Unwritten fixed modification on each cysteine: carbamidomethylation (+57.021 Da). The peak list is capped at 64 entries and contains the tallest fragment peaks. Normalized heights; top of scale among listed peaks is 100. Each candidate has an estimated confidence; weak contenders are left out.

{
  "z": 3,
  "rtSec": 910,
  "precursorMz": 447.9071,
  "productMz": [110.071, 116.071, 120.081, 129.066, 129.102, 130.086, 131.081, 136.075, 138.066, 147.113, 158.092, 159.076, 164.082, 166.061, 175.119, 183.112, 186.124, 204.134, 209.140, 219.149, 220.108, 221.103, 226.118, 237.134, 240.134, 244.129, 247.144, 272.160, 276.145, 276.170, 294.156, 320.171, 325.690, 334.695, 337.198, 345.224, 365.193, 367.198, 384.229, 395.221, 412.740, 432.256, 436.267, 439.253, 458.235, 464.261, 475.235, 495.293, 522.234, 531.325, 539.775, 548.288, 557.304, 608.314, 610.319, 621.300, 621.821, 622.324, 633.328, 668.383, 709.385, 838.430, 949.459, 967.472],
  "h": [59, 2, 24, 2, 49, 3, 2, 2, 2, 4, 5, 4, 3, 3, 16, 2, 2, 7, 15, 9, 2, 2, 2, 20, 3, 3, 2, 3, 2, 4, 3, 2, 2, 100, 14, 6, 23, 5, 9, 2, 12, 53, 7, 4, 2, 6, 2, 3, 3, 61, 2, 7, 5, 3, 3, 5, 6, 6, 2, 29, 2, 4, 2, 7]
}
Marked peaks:
- 147.113: y1 +K
- 204.134: y2 +G
- 367.198: y3 +Y
- 495.293: y4 +K
- 610.319: y5 +D
- 709.385: y6 +V
- 838.430: y7 +Q[+0.9840]
- 967.472: y8 +E
- 548.288: y9 2+ +K
- 621.821: y10 2+ +F
- 247.144: b2 +VF
- 633.328: b5 +KEQ[+0.9840]
- 129.102: y1-H2O
- 130.086: y1-NH3
- 186.124: y2-H2O
- 949.459: y8-H2O
- 475.235: y8-H2O 2+
- 539.775: y9-NH3 2+
- 244.129: b4-NH3 2+
- 219.149: a2
- 120.081: immonium F
- 136.075: immonium Y
- 622.324: y10 2+ 13C
Rank 1: VFKEQ[+0.9840]VDKYGK - 0.90
Molecular formula: C62H96N14O19; Calculated monoisotopic mass: 1340.6976 Da; Error: +1.4 ppm; Share of listed intensity explained: 23%; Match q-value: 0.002; Source protein: Extracellular solute-binding protein family 1 (Cthe_1020, A3DE73); Residues: 391-401; Taxon: Acetivibrio thermocellus; Residues whose order the peaks leave open: none

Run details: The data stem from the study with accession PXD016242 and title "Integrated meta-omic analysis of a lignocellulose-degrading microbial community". Conditions of this sample: organism: SEM1b microbial consortium (Ruminiclostridium thermocellum, Coprothermobacter proteolyticus, Methanothermobacter thermautotrophicus and others); material: cells from culture; medium: spruce cellulose medium; time: 23 h. Proteins were digested with trypsin. These are HCD spectra acquired on Q Exactive.